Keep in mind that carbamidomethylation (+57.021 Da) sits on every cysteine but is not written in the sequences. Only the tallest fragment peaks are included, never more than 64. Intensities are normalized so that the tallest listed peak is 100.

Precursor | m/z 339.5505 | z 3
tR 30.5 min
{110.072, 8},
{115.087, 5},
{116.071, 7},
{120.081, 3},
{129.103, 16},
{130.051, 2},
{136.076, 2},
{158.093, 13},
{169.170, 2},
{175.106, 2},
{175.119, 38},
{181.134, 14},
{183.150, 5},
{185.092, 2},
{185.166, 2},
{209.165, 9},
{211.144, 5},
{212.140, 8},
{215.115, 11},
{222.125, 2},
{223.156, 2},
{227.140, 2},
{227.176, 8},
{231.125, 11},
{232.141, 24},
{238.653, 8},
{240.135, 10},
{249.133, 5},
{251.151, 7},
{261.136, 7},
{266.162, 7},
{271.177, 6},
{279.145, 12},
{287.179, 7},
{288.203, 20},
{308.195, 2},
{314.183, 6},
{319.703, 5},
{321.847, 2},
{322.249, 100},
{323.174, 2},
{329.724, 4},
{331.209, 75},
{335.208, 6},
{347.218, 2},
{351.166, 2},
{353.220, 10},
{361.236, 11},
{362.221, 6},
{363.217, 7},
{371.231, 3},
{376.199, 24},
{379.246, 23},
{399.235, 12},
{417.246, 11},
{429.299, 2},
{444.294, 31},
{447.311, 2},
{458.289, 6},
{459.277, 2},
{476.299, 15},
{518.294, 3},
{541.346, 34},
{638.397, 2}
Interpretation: KHLPPLVGR 0.99
Formula: C47H81N15O10
Monoisotopic mass: 1015.6291 Da
Explained intensity: 53%
Source protein: Sideroflexin-3 (SFXN3, Q9BWM7)
Protein positions: 169-177
Order taken from the database: K1-H2
What each peak is: 175.119 y1, 232.141 y2, 331.209 y3, 444.294 y4, 541.346 y5, 271.177 y5++, 638.397 y6, 319.703 y6++, 266.162 b2, 379.246 b3, 476.299 b4, 238.653 b4++, 287.179 b5++, 158.093 y1-NH3, 215.115 y2-NH3, 314.183 y3-NH3, 249.133 b2-NH3, 361.236 b3-H2O, 362.221 b3-NH3, 458.289 b4-H2O, 459.277 b4-NH3, 335.208 b6-NH3++, 183.150 int LP-CO, 211.144 int LP, 223.156 int HL-CO, 251.151 int HL, 308.195 int LPP, 110.072 immonium H

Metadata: Origin (species): Homo sapiens. The method of fragmentation was HCD.